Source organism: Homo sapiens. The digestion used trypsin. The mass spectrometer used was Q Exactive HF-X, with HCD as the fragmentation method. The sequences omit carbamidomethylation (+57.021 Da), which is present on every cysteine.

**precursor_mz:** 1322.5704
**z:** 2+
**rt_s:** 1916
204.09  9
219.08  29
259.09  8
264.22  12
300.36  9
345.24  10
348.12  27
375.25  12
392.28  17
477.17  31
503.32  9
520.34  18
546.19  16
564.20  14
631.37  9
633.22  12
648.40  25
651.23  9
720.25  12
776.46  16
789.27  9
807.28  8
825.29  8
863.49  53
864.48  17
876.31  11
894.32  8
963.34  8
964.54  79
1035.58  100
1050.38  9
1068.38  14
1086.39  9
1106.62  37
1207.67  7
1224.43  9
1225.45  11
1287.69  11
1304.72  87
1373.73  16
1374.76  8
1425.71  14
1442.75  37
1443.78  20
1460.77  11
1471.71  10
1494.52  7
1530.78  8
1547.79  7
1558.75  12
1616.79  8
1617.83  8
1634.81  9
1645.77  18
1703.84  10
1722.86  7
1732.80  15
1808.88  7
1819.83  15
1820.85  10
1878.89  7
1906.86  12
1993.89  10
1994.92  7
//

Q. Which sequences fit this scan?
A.
* M[+15.9949]AEESSSSSSSSS[+79.9663]PTAATSQQQQLK[+4.0251] | confident

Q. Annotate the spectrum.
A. 219.08 b2; 259.09 EE internal; 264.22 y2; 348.12 b3; 375.25 y3-NH3; 392.28 y3; 477.17 b4; 503.32 y4-NH3; 520.34 y4; 546.19 b5-H2O; 564.20 b5; 631.37 y5-NH3; 633.22 b6-H2O; 648.40 y5; 651.23 b6; 720.25 b7-H2O; 776.46 y6; 807.28 b8-H2O; 825.29 b8; 863.49 y7; 894.32 b9-H2O; 964.54 y8; 1035.58 y9; 1068.38 b11-H2O; 1086.39 b11; 1106.62 y10; 1287.69 y12-NH3; 1304.72 y12; 1373.73 y13-H3PO4; 1460.77 y14-H3PO4; 1471.71 y13; 1547.79 y15-H3PO4; 1558.75 y14; 1645.77 y15; 1732.80 y16; 1808.88 y18-H3PO4; 1819.83 y17; 1906.86 y18; 1993.89 y19

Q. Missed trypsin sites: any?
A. No missed sites.

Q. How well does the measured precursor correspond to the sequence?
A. theoretical_mz=1322.5651; error=+4.0 ppm.